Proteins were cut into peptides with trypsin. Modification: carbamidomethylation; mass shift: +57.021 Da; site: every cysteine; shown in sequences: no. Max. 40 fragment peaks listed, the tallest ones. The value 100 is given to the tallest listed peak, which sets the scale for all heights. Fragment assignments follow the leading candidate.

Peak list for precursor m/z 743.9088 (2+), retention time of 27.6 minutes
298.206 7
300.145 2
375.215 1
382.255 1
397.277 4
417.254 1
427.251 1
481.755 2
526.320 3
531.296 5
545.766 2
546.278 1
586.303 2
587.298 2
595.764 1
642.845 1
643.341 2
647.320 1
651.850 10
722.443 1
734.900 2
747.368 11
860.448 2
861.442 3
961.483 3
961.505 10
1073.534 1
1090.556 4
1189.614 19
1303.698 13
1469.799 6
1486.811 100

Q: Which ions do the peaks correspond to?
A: b3 = 298.21 | b4 = 397.28 | y3 = 417.25 | b5 = 526.32 | y4 = 531.30 | y9 2+ = 545.77 | y10-H2O 2+ = 586.30 | y11-H2O 2+ = 642.85 | y11-NH3 2+ = 643.34 | y11 2+ = 651.85 | b7-H2O = 722.44 | prec-H2O 2+ = 734.90 | y6 = 747.37 | y7 = 860.45 | y8 = 961.51 | y9 = 1090.56 | y10 = 1189.61 | prec = 1486.81

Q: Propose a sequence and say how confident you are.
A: AIIVETLTDNKNR [0.99]

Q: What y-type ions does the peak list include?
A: y3, y4, y6, y7, y8, y9, y10 and y11.

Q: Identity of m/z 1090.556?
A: The peak at m/z 1090.556 is assigned to y9, which represents the last 9 residues (ETLTDNKNR), charge 1+.

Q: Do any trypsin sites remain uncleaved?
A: No cut occurred after K11, so the count is 1.

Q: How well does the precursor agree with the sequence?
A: Using the theoretical m/z of 743.9148, one obtains an error of -8.1 ppm.